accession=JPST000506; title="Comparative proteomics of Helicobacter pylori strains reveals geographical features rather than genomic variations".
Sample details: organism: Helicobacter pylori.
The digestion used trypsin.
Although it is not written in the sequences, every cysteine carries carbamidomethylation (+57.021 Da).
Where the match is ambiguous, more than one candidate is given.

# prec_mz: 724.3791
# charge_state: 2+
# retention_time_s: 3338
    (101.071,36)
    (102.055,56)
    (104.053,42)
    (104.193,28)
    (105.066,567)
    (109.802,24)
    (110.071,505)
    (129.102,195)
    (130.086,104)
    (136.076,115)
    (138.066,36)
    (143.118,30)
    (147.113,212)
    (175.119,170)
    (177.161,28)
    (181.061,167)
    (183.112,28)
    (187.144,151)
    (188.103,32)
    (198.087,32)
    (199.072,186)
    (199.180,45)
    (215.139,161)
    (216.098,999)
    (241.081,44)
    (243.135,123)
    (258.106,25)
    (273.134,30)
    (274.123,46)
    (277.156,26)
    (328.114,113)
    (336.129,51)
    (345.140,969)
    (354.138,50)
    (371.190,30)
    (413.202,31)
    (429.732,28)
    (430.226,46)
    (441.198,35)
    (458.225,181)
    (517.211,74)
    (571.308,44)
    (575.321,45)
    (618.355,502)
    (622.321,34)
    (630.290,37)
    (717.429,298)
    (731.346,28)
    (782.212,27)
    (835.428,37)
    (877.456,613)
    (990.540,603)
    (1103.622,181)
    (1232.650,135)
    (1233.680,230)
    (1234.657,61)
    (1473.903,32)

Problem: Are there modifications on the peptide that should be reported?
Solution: No, none to report.

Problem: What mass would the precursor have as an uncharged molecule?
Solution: A neutral mass of 1446.744 Da follows from (m/z − 1.00728) × 2.

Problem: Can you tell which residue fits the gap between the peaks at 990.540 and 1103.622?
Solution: Gap of 113.082 observed, consistent with residue mass 113.084 for leucine or isoleucine (L/I).

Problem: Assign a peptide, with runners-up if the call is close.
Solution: SQEILCVGTTALR
How sure: confident, 99%

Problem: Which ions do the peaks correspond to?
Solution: 175.119 = y1 | 618.355 = y6 | 717.429 = y7 | 877.456 = y8 | 990.540 = y9 | 1103.622 = y10 | 216.098 = b2 | 345.140 = b3 | 458.225 = b4 | 571.308 = b5 | 430.226 = y8-H2O^2+ | 198.087 = b2-H2O | 199.072 = b2-NH3 | 328.114 = b3-NH3 | 441.198 = b4-NH3 | 188.103 = a2 | 215.139 = internal-EI-CO | 243.135 = internal-EI | 258.106 = internal-QE | 274.123 = internal-LC | 371.190 = internal-QEI | 101.071 = imm(Q) | 102.055 = imm(E)

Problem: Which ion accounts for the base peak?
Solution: At m/z 216.098: b2, corresponding to the first 2 residues (SQ), charge 1+.

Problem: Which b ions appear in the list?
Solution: b2, b3, b4 and b5.

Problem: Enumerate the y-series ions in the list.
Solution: y1, y6, y7, y8, y9 and y10.

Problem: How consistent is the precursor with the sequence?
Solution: The m/z calculates to 724.3823, so the error is -4.4 ppm.